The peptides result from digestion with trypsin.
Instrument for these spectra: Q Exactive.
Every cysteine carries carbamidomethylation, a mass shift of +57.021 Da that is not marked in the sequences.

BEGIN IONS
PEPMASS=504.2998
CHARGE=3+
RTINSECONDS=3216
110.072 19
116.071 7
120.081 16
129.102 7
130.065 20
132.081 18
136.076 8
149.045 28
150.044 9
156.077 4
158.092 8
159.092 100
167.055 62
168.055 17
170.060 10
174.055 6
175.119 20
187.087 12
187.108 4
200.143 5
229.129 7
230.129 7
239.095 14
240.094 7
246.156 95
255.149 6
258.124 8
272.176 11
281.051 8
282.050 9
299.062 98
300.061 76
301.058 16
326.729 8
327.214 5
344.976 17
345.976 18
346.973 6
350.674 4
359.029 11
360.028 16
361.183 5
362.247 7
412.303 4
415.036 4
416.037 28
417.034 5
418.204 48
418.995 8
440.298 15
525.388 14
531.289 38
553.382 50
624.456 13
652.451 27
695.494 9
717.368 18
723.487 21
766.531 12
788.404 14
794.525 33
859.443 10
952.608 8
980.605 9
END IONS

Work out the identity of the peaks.
175.119 = y1+, 246.156 = y2+, 361.183 = y3+, 418.204 = y4+, 531.289 = y5+, 717.368 = y6+, 788.404 = y7+, 859.443 = y8+, 327.214 = b3+, 440.298 = b4+, 553.382 = b5+, 652.451 = b6+, 326.729 = b6++, 723.487 = b7+, 362.247 = b7++, 794.525 = b8+, 980.605 = b9+, 158.092 = y1-NH3+, 229.129 = y2-NH3+, 350.674 = y6-NH3++, 412.303 = a4+, 525.388 = a5+, 624.456 = a6+, 695.494 = a7+, 766.531 = a8+, 952.608 = a9+, 230.129 = int. AW-CO, 258.124 = int. AW, 159.092 = imm W

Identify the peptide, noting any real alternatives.
1) RAVILVAAWLGDAR (99%)

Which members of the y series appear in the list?
y1, y2, y3, y4, y5, y6, y7 and y8.